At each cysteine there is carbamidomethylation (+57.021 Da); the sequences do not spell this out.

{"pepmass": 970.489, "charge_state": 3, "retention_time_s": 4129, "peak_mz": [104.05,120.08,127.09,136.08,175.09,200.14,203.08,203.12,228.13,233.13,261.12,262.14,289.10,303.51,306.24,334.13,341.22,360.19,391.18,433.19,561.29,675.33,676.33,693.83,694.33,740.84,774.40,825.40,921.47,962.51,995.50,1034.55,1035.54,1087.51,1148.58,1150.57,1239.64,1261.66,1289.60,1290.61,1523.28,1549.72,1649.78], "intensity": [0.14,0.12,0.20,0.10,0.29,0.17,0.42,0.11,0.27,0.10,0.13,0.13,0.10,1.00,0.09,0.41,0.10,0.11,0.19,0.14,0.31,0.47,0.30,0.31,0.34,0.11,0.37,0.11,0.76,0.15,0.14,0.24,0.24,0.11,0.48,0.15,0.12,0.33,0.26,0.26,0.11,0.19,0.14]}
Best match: AMMVLNYLHTDPYVINLFVNGIEDK
Reliability: fairly confident
Could also be: none in contention
Modifications: none
Intensity explained: 71%
Bond coverage: 15 of 24
Protein match: ABC transporter substrate-binding protein (KB449_19570, A0ABT6TMN1)
Order not shown by the fragments: A1-M2, L5-D11, G21-I22, D24-K25
Fragment ions: 104.05 -> M immonium, 120.08 -> F immonium, 136.08 -> Y immonium, 175.09 -> a2, 200.14 -> internal-LN-28, 203.08 -> b2, 228.13 -> internal-LN, 233.13 -> internal-PY-28, 261.12 -> internal-PY, 262.14 -> y2, 334.13 -> b3, 341.22 -> internal-INL, 360.19 -> internal-PYV, 391.18 -> y3, 433.19 -> b4, 561.29 -> y5, 675.33 -> y6, 693.83 -> b12^2, 694.33 -> b12^2 isotope, 774.40 -> y7, 921.47 -> y8, 1034.55 -> y9, 1035.54 -> y18-17^2, 1148.58 -> y10, 1261.66 -> y11, 1289.60 -> b11, 1290.61 -> b11 isotope, 1549.72 -> b13

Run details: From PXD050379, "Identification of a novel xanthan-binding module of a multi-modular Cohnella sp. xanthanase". The sample was sourced from Cohnella sp. Sample details: strain: 56 VKM B-36720; genome: JAZDQE000000000; material: culture supernatant (secretome); extract: in-gel tryptic digest. Protease used: trypsin. Acquisition: HCD on Q Exactive HF.